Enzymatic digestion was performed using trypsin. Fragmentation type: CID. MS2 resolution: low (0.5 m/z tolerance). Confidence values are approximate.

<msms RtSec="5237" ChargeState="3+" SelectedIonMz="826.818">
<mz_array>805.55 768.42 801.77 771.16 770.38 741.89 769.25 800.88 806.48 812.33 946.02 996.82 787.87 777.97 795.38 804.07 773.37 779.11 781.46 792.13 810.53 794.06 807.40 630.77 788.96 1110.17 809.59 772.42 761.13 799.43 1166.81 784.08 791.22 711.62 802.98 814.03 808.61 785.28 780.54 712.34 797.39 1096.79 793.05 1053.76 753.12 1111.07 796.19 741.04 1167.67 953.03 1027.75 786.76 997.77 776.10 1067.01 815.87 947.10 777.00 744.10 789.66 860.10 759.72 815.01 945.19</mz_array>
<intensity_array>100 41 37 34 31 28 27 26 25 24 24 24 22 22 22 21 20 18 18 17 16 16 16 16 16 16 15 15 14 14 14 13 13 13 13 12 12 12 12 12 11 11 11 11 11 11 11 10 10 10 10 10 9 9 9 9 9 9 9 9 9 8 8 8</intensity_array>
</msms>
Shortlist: unidentified
Measured neutral mass: 2477.432 Da